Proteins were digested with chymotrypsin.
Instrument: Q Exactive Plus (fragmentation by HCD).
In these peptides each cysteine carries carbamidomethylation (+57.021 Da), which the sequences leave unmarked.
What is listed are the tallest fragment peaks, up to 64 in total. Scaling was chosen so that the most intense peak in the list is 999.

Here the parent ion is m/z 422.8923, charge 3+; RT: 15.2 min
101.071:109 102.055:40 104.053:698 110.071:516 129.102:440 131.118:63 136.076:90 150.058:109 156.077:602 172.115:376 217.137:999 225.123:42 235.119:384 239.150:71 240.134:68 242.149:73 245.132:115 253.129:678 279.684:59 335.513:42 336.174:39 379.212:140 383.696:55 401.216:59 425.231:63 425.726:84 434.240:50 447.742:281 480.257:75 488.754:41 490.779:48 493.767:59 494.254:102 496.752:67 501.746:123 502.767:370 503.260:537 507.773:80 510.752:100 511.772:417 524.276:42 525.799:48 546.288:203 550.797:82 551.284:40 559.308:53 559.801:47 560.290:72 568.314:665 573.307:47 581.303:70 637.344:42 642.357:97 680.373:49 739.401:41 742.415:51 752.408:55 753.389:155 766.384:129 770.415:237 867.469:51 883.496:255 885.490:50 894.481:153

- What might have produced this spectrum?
  MLQKERVEPH 99%

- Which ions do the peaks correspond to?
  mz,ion
156.077,y1
253.129,y2
637.344,y5
766.384,y6
383.696,y6^2
894.481,y7
447.742,y7^2
511.772,y8^2
568.314,y9^2
379.212,y9^3
245.132,b2
885.490,b7
507.773,b8^2
235.119,y2-H2O
502.767,y8-H2O^2
503.260,y8-NH3^2
559.308,y9-H2O^2
559.801,y9-NH3^2
217.137,a2
242.149,int. LQ
101.071,imm(Q)
102.055,imm(E)
104.053,imm(M)
110.071,imm(H)